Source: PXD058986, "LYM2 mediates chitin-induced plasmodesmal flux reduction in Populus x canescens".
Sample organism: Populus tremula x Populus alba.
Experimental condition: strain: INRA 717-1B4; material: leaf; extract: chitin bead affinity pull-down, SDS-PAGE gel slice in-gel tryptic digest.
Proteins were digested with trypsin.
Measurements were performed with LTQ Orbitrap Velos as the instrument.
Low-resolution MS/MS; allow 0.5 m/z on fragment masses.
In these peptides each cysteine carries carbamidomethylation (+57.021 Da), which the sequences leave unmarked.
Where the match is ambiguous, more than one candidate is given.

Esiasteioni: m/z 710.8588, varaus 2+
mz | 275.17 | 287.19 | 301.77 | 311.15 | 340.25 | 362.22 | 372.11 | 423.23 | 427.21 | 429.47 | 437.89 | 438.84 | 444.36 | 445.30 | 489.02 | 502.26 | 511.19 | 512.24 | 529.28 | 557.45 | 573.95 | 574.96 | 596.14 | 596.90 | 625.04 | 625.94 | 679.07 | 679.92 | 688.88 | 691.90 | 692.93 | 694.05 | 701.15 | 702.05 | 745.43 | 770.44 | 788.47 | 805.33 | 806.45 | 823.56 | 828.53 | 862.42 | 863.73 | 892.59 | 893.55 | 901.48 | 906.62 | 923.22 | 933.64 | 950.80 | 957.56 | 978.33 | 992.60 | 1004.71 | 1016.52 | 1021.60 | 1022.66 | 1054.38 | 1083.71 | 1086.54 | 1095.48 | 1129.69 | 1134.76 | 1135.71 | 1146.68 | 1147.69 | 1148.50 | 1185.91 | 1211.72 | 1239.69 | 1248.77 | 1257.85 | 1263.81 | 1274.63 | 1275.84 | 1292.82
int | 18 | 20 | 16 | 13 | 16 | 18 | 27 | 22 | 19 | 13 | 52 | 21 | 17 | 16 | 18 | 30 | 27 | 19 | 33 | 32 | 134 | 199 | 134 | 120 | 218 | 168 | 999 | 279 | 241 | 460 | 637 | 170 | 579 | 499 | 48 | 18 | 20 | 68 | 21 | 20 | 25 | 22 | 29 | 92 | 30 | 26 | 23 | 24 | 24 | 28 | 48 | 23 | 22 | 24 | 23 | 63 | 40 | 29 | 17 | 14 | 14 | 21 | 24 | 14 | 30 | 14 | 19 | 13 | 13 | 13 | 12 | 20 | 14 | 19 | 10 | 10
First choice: ATNLEM(+15.99)ENNLKK
Estimated confidence: 0.99
Molecular formula: C58H101N17O22S | Theoretical neutral mass: 1419.7028 Da | Mass error: +0.2 ppm | Bonds covered: 7 of 11 | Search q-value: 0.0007 | Residues the ladder does not order: A1-T2, N8-L10
Identified fragments: 287.19 -> b3; 529.28 -> b5; 625.04 -> y10++; 745.43 -> y6; 788.47 -> b7-NH3; 805.33 -> b7; 806.45 -> b7 M+1; 892.59 -> y7; 893.55 -> y7 M+1; 901.48 -> b8-H2O; 1016.52 -> b9-NH3; 1021.60 -> y8; 1022.66 -> y8 M+1; 1134.76 -> y9; 1135.71 -> y9 M+1; 1146.68 -> b10; 1147.69 -> b10 M+1